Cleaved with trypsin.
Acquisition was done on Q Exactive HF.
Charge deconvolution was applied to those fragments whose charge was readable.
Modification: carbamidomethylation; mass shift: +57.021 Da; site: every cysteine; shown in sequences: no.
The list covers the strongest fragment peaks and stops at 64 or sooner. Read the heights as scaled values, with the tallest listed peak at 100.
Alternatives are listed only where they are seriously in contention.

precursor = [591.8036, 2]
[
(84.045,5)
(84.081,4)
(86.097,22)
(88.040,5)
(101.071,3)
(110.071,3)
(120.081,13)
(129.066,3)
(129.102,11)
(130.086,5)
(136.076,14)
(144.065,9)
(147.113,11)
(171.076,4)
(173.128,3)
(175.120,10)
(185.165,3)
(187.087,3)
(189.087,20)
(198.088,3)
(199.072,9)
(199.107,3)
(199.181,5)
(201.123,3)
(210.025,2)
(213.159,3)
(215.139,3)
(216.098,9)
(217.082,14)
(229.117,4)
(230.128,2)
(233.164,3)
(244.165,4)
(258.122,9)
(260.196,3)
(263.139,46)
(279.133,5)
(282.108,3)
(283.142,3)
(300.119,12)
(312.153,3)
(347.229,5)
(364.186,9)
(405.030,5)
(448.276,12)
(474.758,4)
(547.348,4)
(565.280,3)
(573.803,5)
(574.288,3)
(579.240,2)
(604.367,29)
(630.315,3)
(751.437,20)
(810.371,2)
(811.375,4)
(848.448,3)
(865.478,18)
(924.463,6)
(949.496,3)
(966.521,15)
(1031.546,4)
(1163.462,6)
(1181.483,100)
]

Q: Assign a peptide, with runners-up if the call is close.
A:
1) DTTNFGVTSLK: 0.99

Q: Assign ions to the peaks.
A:
84.081: immonium K-17
86.097: immonium L/I
88.040: a1
120.081: immonium F
129.102: y1-18
130.086: y1-17
147.113: y1
173.128: internal-VT-28
189.087: a2
198.088: internal-TN-18
199.072: b2-18
201.123: internal-VT
216.098: internal-TN
217.082: b2
260.196: y2
300.119: b3-18
347.229: y3
448.276: y4
474.758: y9-18^2
547.348: y5
579.240: b5
604.367: y6
751.437: y7
848.448: y8-17
865.478: y8
949.496: y9-17
966.521: y9